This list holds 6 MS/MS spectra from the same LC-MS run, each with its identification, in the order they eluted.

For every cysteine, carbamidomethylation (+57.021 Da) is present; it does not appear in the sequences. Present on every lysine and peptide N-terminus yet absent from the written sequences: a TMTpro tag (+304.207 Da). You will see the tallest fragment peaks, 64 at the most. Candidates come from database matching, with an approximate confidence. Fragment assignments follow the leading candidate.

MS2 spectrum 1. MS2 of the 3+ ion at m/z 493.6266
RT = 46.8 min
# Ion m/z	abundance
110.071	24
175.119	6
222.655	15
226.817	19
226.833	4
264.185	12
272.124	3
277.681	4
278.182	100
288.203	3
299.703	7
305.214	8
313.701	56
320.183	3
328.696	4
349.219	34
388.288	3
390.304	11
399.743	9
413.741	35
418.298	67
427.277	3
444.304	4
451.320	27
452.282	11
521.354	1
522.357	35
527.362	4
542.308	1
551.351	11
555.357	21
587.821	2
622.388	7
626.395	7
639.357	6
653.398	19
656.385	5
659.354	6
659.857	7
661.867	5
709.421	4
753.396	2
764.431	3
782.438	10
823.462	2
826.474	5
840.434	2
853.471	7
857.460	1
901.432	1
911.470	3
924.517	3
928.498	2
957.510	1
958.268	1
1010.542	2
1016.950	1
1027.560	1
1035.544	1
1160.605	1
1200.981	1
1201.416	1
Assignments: y1 +K at 451.320, y2 +A at 522.357, y3 +M at 653.398, y4 +E at 782.438, y5 +A at 853.471, y6 +A at 924.517, b1 +I at 418.298, b2 +H at 555.357, b2^2 at 278.182, b3 +A at 626.395, b3^2 at 313.701, b4^2 +A at 349.219, b5 +E at 826.474, b5^2 at 413.741, b6 +M at 957.510, y4-18 at 764.431, b7-18 at 1010.542, a1 at 390.304, a2 at 527.362, internal-AAE at 272.124, immonium H at 110.071, intact tag at 305.214
What it could be: {"IHAAEMAK": 0.99}
Elemental formula: C53[13C]14H113N13[15N]4O17S
Probable second peptide in the scan: FVASNPDIRR, charge 3, m/z 493.62; its peaks: y1 at 175.119, y3 at 444.304, b2 at 551.351, b3 at 622.388, y5 at 656.385, b4 at 709.421, b5 at 823.462, y7 at 857.460, y8 at 928.498, y9 at 1027.560, b7 at 1035.544

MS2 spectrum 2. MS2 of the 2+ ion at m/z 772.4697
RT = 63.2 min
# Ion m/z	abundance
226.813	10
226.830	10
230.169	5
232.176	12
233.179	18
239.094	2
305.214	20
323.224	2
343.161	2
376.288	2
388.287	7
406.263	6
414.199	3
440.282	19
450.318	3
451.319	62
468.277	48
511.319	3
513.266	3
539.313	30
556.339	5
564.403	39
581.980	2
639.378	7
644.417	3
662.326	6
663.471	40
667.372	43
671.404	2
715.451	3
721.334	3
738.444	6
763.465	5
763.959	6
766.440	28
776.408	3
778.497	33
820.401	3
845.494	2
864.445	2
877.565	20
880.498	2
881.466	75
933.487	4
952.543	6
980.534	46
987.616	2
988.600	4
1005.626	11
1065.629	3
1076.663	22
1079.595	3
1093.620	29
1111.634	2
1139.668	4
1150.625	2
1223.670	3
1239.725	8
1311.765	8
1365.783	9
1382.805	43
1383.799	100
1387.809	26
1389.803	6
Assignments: y1 +K at 451.319, y2 +I at 564.403, y3 +V at 663.471, y4 +D at 778.497, y5 +V at 877.565, y6 +Q at 1005.626, y7 +A at 1076.663, b1 +Y at 468.277, b2 +A at 539.313, b3 +Q at 667.372, b4 +V at 766.440, b5 +D at 881.466, b6 +V at 980.534, b7 +I at 1093.620, y6-18 at 987.616, y6-17 at 988.600, b5-17 at 864.445, a1 at 440.282, a2 at 511.319, a3 at 639.378, a4 at 738.444, a6 at 952.543, a7 at 1065.629, precursor-18^2 at 763.465, precursor-17^2 at 763.959, internal-QVD at 343.161, internal-AQVD at 414.199, intact tag at 305.214
What it could be: {"YAQVDVIK": 0.99}
Elemental formula: C59[13C]14H120N12[15N]4O19

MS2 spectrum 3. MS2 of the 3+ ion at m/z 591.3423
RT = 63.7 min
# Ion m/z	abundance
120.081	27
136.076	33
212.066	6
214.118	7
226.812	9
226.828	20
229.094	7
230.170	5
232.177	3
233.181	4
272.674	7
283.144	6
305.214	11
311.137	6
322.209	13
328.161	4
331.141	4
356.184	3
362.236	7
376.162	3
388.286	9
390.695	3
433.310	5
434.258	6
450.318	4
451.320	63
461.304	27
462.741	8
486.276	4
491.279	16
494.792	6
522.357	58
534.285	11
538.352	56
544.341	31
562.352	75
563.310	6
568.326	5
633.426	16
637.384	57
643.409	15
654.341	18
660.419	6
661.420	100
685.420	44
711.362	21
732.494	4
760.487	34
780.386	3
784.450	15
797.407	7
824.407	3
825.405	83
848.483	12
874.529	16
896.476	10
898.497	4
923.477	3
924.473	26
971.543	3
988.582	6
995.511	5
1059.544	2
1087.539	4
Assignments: y1 +K at 451.320, y2 +A at 522.357, y3 +D at 637.384, y4 +F at 784.450, y5 +N at 898.497, b1 +G at 362.236, b2 +V at 461.304, b3 +T at 562.352, b4 +V at 661.420, b5 +V at 760.487, b6 +N at 874.529, b7 +N at 988.582, y6-17 at 995.511, b3-18 at 544.341, b4-18 at 643.409, b7-17 at 971.543, a2 at 433.310, a4 at 633.426, a5 at 732.494, internal-VN at 214.118, internal-NN at 229.094, internal-VNN at 328.161, internal-NNF at 376.162, immonium F at 120.081, intact tag at 305.214
What it could be: {"GVTVVNNFDAK": 0.99}
Elemental formula: C67[13C]14H132N16[15N]4O23

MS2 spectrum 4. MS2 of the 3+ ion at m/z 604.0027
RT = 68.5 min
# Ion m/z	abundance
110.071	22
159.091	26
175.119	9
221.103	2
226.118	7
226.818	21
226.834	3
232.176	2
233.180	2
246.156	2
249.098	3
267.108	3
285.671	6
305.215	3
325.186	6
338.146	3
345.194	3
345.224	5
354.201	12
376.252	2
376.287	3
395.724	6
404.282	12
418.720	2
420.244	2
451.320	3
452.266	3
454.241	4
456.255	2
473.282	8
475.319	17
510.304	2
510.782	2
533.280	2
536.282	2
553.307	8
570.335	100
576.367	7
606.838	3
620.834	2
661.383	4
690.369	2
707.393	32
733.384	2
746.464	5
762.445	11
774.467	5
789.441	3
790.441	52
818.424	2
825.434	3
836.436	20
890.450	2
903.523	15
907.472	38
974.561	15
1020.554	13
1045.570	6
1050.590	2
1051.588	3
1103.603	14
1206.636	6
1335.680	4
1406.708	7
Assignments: y1 +R at 175.119, y2 +A at 246.156, y3 +V at 345.224, y4 +Q at 473.282, y5 +P at 570.335, y5^2 at 285.671, y6 +H at 707.393, y6^2 at 354.201, y7 +E at 836.436, y7^2 at 418.720, y8 +A at 907.472, y8^2 at 454.241, y9 +L at 1020.554, y9^2 at 510.782, y10 +W at 1206.636, y11 +E at 1335.680, y12 +A at 1406.708, b1 +V at 404.282, b2 +A at 475.319, b4 +EW at 790.441, b5 +L at 903.523, b6 +A at 974.561, b7 +E at 1103.603, b8^2 +H at 620.834, b10^2 +PQ at 733.384, y4-17 at 456.255, y5-17 at 553.307, y6-17 at 690.369, y7-18 at 818.424, y8-17 at 890.450, a1 at 376.287, a3 at 576.367, a4 at 762.445, internal-PQ at 226.118, internal-EH-18 at 249.098, internal-EH at 267.108, internal-PQV at 325.186, internal-AEH at 338.146, immonium H at 110.071, immonium W at 159.091, intact tag at 305.215
What it could be: {"VAEWLAEHPQVAR": 0.99}
Elemental formula: C76[13C]7H129N21[15N]2O22

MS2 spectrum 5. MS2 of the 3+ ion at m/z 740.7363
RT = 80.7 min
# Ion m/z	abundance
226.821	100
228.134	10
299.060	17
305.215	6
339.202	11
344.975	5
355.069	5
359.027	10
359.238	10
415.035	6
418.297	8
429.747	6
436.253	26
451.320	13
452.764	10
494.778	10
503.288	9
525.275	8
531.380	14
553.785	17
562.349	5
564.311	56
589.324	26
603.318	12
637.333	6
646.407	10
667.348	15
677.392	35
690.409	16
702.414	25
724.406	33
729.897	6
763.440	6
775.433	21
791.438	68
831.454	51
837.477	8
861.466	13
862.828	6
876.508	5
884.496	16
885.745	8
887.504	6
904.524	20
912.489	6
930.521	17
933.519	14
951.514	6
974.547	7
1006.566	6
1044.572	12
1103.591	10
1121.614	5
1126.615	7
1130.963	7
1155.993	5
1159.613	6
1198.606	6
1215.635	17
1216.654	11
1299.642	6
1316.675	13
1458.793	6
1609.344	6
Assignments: y3 +ALR at 359.238, y5 +TE at 589.324, y6 +I at 702.414, y7 +E at 831.454, y8 +V at 930.521, y9 +N at 1044.572, y11 +GN at 1215.635, y12 +T at 1316.675, b1 +M at 436.253, b2 +Q at 564.311, b3 +L at 677.392, b4 +N at 791.438, b5 +I at 904.524, y11-17 at 1198.606, y12-17 at 1299.642, b8-17 at 1159.613, a4 at 763.440, internal-LN at 228.134, intact tag at 305.215
What it could be: {"MQLNITGNNVEITEALR": 0.99}
Elemental formula: C88[13C]7H163N25[15N]2O31S

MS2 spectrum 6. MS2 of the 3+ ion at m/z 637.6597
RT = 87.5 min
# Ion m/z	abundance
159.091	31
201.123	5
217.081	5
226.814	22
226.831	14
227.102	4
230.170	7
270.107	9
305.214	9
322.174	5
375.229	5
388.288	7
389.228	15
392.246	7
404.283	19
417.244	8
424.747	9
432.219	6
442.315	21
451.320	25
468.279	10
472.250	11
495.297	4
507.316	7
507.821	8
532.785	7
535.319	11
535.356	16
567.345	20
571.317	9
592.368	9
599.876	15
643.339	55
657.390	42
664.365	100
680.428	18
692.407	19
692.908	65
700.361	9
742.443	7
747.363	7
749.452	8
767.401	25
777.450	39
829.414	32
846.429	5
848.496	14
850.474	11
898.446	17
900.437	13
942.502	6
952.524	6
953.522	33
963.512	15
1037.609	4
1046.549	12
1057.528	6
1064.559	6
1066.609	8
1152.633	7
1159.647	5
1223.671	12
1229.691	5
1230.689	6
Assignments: y4 at 472.250, y5 +V at 571.317, y6 +E at 700.361, y7 +E at 829.414, y8 +A at 900.437, b1 +S at 392.246, b4 +PFM at 767.401, b5 +M at 898.446, b7-18 at 1064.559, intact tag at 305.214
What it could be: {"SPFMMLAEEVPEAR": 0.90}
Elemental formula: C78[13C]7H136N18[15N]2O25S2

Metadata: The proteins had been digested by trypsin. Acquired on Orbitrap Fusion Lumos.